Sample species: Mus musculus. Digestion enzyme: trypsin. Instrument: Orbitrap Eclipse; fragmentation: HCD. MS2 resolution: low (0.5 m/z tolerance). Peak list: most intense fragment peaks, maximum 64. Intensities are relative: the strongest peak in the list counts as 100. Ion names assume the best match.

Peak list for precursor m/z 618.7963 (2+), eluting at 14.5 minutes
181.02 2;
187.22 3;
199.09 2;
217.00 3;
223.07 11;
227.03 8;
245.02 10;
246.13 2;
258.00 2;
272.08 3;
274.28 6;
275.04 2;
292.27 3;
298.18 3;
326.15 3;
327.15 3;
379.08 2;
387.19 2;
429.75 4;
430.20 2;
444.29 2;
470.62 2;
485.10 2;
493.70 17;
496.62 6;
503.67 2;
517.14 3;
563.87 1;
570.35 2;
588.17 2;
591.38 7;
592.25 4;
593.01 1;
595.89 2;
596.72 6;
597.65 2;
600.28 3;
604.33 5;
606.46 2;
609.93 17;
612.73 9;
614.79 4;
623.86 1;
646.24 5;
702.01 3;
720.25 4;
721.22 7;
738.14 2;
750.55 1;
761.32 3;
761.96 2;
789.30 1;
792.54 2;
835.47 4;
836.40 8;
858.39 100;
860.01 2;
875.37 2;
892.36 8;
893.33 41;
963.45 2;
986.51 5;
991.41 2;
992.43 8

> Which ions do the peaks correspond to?
223.07 -> a2+; 274.28 -> y2+; 429.75 -> y7++; 493.70 -> y8++; 517.14 -> y4+; 591.38 -> b5+; 609.93 -> precursor-H2O++; 646.24 -> y5+; 720.25 -> b6+; 761.32 -> y6+; 858.39 -> y7+; 963.45 -> b8+; 986.51 -> y8+

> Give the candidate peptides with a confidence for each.
SYKPDENEVR
Probability correct: 99%
Close rivals: nothing close